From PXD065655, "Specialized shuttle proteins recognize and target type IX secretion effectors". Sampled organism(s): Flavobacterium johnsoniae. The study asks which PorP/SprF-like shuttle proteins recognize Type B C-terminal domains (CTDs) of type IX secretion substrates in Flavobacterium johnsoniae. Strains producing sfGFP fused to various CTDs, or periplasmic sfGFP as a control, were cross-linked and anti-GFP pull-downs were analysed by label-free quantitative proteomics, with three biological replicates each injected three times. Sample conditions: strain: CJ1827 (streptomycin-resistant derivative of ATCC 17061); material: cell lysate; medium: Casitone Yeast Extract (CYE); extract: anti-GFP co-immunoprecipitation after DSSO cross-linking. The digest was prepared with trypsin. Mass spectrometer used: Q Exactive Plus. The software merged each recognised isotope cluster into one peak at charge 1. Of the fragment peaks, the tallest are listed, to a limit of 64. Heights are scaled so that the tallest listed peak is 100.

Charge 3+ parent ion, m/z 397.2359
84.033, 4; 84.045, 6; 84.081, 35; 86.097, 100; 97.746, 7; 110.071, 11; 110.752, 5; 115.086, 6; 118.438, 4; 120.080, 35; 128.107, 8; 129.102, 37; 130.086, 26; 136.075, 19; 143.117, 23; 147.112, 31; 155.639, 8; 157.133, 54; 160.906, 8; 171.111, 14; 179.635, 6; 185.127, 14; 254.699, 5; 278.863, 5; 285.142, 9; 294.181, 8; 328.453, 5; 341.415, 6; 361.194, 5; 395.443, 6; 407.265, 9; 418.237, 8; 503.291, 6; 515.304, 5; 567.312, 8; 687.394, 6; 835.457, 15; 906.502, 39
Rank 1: ALVAANKDFIK
Confidence: almost certain, 99%
Mods: none; Formula: C55H92N14O15; Calculated monoisotopic mass: 1188.6867 Da; Share of listed intensity explained: 74%; Bond coverage: 5 of 10; From protein: D-alanyl-D-alanine dipeptidase (SAMN05444388_10271, A0A1M5IET4); Observed mass: 1188.686 Da
Fragment annotation: y1 (147.112); y3 (407.265); y7 (835.457); y7(2+) (418.237); y8 (906.502); y9(2+) (503.291); b2 (185.127); y1-H2O (129.102); y1-NH3 (130.086); a2 (157.133); VA-CO internal (143.117); VA internal (171.111); immonium K-NH3 (84.081); immonium L/I (86.097); immonium F (120.080)